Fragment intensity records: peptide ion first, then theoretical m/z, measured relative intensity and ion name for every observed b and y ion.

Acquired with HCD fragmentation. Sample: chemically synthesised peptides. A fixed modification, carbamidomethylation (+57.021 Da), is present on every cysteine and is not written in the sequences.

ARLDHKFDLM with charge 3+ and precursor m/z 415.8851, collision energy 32
150.058(78) y1 | 228.146(10) b2 | 263.142(5) y2 | 297.161(9) b5++ | 341.230(3) b3 |
361.209(56) b6++ | 434.743(39) b7++ | 456.257(100) b4 | 492.257(61) b8++ | 548.799(16) b9++ |
593.315(48) b5 | 721.410(10) b6 | 983.506(6) b8

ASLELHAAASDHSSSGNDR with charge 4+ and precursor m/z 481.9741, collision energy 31
159.076(43) b2 | 175.119(45) y1 | 430.186(23) y8++ | 461.210(17) y4 | 471.203(49) y14+++ |
508.898(30) y15+++ | 531.216(20) y10++ | 545.917(21) b17+++ | 548.242(36) y5 | 551.912(6) y16+++ |
566.734(24) y11++ | 584.259(7) b18+++ | 589.607(28) y17+++ | 602.253(51) y12++ | 618.617(24) y18+++ |
635.274(68) y6 | 637.771(89) y13++ | 651.346(6) b6 | 706.301(58) y14++ | 722.306(100) y7 |
762.843(22) y15++ | 859.365(15) y8 | 1061.424(5) y10 | 1132.461(6) y11 | 1203.499(8) y12

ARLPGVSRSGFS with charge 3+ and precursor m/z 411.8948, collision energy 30
106.050(50) y1 | 228.146(12) b2 | 248.156(2) b5++ | 253.118(4) y2 | 341.230(23) b3 |
419.256(11) b8++ | 462.772(5) b9++ | 491.283(82) b10++ | 495.304(100) b5 | 553.273(9) y5 |
564.817(58) b11++ | 594.372(9) b6 | 640.305(75) y6 | 681.404(1) b7 | 739.373(5) y7 |
796.395(6) y8 | 981.559(2) b10

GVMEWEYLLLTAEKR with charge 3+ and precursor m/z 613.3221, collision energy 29
157.097(23) b2 | 175.119(9) y1 | 288.138(14) b3 | 302.674(3) y5++ | 303.214(12) y2 |
359.216(2) y6++ | 415.758(2) y7++ | 417.180(6) b4 | 432.257(5) y3 | 472.300(4) y8++ |
503.294(11) y4 | 553.832(18) y9++ | 603.260(1) b5 | 604.341(33) y5 | 618.353(27) y10++ |
711.393(98) y11++ | 717.425(33) y6 | 775.914(66) y12++ | 830.509(28) y7 | 832.424(3) b14++ |
841.435(100) y13++ | 943.594(15) y8 | 1106.657(17) y9 | 1235.699(8) y10 | 1421.779(2) y11